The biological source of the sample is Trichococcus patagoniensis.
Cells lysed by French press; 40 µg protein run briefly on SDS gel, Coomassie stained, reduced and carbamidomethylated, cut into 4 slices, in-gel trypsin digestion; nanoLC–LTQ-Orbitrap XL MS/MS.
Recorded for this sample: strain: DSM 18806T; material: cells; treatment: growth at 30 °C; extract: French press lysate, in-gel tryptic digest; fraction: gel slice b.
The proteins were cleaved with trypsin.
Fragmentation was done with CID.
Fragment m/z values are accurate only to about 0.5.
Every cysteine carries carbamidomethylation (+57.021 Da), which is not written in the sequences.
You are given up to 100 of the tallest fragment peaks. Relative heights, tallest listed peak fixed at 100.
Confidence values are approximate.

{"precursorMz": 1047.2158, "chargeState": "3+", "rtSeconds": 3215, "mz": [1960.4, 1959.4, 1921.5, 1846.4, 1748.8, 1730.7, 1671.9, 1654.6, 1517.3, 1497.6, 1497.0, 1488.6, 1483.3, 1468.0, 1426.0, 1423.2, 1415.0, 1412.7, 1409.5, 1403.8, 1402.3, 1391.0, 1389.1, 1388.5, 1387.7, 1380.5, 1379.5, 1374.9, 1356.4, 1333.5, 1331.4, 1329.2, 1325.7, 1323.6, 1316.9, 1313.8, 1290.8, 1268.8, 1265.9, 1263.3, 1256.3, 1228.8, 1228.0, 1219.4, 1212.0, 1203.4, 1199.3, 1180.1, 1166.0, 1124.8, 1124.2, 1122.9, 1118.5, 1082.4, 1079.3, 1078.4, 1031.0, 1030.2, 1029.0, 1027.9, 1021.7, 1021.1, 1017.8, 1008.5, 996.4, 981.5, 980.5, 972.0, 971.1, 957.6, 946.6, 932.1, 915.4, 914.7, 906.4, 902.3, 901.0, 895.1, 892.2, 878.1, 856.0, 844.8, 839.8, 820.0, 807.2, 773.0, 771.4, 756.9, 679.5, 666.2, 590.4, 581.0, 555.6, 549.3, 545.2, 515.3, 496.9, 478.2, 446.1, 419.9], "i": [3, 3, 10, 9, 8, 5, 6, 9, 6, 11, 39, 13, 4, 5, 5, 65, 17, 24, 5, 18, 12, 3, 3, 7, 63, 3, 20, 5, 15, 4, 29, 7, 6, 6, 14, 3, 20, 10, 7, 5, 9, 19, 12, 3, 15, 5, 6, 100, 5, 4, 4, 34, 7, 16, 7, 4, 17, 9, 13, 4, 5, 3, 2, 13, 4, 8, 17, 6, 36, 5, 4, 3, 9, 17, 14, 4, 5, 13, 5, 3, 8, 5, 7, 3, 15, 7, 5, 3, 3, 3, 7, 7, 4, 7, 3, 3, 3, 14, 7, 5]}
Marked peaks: 478.2 = y4, 666.2 = y6 +GM, 895.1 = y8 +ND, 1008.5 = y9 +L, 1079.3 = y10 +A, 1402.3 = b13, 980.5 = b18 2+, 1031.0 = b19 2+ +T, 1122.9 = b21 2+ +AL, 1180.1 = b22 2+ +N, 1331.4 = b25 2+ +DGM, 1387.7 = b26 2+ +I, 1497.0 = b28 2+ +AF, 971.1 = b18-H2O 2+, 807.2 = b15-NH3 2+ or b15-H2O 2+, 914.7 = b17-H2O 2+ or y25 3+, 1228.8 = b23-H2O 2+ or b23-NH3 2+, 1379.5 = b26-NH3 2+ or b26-H2O 2+, 1415.0 = b27-NH3 2+ or b27-H2O 2+, 1488.6 = b28-NH3 2+ or b28-H2O 2+
Suggested sequence: ANVLVLDDPTNHLDLESITALNDGMIAFK
Est. probability: 0.90
Intensity explained: 45%
Bond coverage: 10 of 28
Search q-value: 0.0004
From protein: ATPase subunit of ABC transporter with duplicated ATPase domains (C8U37_1239, A0A2T5IBQ4)
Precursor neutral mass: 3138.626 Da
Residues the ladder does not order: A1-L13, D14-I18, G24-M25, A27-F28